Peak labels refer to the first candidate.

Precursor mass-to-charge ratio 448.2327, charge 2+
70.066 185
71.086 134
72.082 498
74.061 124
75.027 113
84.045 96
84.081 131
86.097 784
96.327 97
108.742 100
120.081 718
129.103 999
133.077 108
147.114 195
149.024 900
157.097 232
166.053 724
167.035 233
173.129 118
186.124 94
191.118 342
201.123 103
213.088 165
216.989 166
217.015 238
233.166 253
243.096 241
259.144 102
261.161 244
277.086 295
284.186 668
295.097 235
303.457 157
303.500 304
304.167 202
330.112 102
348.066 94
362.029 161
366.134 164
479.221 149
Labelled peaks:
mz,ion
72.08,V immonium
84.05,E-H2O immonium
86.10,L/I immonium
120.08,F immonium
129.10,a2
157.10,b2
166.05,y1
233.17,int. FL-CO
261.16,int. FL
277.09,y2-H2O
295.10,y2
304.17,b3
366.13,y3
479.22,y4
Sequences that fit:
  GVFLLAEM(ox) (confident, 99%)
PTMs: oxidation on M8
Elemental formula: C41H66N8O12S
Matched intensity: 51%
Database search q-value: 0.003
Order not fixed by the main ion series: G1-V2

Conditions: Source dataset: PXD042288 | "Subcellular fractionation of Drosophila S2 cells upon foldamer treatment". Taxon: Drosophila melanogaster. The study examines how synthetic foldamers that mimic double-stranded DNA affect the chromatin-bound proteome, with a focus on interference with the origin recognition complex. Drosophila cells were grown with 10 µM foldamer or without foldamer for 48 h, then separated into subcellular fractions for proteomic comparison. Recorded for this sample: material: cultured cells; medium: Schneider's Drosophila medium; time: 48 h. Digestion of the proteins employed trypsin. Instrument = Q Exactive HF; fragmentation = HCD.